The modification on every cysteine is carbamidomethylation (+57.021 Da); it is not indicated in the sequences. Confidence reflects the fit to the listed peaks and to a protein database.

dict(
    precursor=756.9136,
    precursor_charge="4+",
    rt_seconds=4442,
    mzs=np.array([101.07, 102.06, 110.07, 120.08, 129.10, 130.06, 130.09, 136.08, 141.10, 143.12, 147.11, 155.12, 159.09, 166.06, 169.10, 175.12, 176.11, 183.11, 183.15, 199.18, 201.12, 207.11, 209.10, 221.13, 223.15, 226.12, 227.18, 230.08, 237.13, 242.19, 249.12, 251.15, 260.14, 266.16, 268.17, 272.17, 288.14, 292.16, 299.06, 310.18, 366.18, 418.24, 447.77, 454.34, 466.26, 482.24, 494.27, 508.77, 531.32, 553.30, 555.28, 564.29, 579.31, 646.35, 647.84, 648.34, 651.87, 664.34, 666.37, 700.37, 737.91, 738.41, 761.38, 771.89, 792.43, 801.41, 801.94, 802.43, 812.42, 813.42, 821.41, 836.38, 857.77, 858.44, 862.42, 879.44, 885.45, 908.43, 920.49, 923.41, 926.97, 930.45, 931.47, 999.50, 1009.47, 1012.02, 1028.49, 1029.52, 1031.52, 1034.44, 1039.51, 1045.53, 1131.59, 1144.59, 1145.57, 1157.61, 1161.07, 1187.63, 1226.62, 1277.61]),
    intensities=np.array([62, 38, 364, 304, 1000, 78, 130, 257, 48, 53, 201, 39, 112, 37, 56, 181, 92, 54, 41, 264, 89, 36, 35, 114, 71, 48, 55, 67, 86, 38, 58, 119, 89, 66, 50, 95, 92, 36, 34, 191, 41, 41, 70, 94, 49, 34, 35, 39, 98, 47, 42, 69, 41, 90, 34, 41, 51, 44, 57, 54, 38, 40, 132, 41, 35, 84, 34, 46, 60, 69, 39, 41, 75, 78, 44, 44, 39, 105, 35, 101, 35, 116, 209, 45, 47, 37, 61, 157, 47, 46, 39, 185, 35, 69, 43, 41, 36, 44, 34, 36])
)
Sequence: LIKVHLDKAQQNNVEHKVETFSGVYK - 99%
Theoretical neutral mass: 3023.6193 Da | Error: +2.0 ppm | Share of listed intensity explained: 46% | Cleavages seen: 14 of 25 | From protein: Small ribosomal subunit protein eS7 (RPS7, P62081) | Residues: 153-178
Fragment assignments:
ion	m/z
y1	147.11
y2	310.18
y4	466.26
y5	553.30
y6	700.37
y7	801.41
y8	930.45
y9	1029.52
y10	1157.61
y10^2	579.31
y11^2	647.84
y18^2	1039.51
y20^2	1161.07
y22^3	857.77
b2	227.18
b4	454.34
y1-H2O	129.10
y1-NH3	130.09
y2-H2O	292.16
a2	199.18
internal HLD	366.18
internal HLDK	494.27
Imm-Q	101.07
Imm-E	102.06
Imm-H	110.07
Imm-F	120.08
Imm-Y	136.08
y11^2 M+1	648.34

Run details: Sample from Homo sapiens. Cultured ZR-75-1 cells fractionated into cytoplasmic fraction, proteins digested with trypsin, label-free LC-MS/MS on a Q Exactive; duplicate injections per sample. Conditions of this sample: strain: ZR-75-1; material: cultured breast cancer cells; health: breast carcinoma cell line; method: label-free LC-MS/MS, Q Exactive. The proteins underwent trypsin digestion. Precursors were fragmented using HCD.